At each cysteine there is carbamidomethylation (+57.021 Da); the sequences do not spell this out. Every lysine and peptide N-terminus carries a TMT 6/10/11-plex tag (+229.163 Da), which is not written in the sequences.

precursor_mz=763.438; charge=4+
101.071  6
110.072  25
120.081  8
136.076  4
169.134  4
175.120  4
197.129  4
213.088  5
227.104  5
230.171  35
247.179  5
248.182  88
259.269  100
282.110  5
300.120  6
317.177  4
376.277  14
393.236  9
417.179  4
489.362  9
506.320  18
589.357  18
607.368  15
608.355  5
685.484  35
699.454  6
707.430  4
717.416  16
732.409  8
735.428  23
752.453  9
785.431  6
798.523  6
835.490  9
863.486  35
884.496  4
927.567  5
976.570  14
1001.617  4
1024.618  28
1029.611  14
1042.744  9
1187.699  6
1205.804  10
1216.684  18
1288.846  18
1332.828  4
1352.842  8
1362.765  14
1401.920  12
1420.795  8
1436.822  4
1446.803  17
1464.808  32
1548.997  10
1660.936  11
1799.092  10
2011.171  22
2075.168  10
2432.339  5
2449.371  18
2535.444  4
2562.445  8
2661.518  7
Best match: YLTQQLPDSYFIM[Oxidation]YKPVLK - 99%
Mods: oxidation on M13 | Formula: C137[13C]12H231N26[15N]3O36S | Matched intensity: 44% | Backbone bonds with an ion: 12 of 18 | Protein: Uncharacterized protein YtlQ (ytlQ, O34471) | Order taken from the database: P7-I12, P16-V17
Fragment matches: y1 +K at 376.28, y2 +L at 489.36, y4 +PV at 685.48, y5 +K at 1042.74, y6 +Y at 1205.80, y7 +M[Oxidation] at 1352.84, y13 at 2075.17, b1 +Y at 393.24, b2 +L at 506.32, b3 +T at 607.37, b4 +Q at 735.43, b5 +Q at 863.49, b6 +L at 976.57, y7-64 at 1288.85, y8-64 at 1401.92, y9-64 at 1549.00, y11-64 at 1799.09, y13-64 at 2011.17, b3-18 at 589.36, b4-18 at 717.42, a4 at 707.43, a5 at 835.49, internal PDS-18 at 282.11, internal PDS at 300.12, imm. Q at 101.07, imm. F at 120.08, imm. Y at 136.08, whole tag at 230.17

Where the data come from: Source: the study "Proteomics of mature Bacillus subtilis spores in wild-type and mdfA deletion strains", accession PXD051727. Organism: Bacillus subtilis PY79. The sample: strain: PY79; material: mature spores; extract: high pH reversed-phase peptide fraction; fraction: 8. enzyme=trypsin. Instrument of acquisition: Orbitrap Fusion.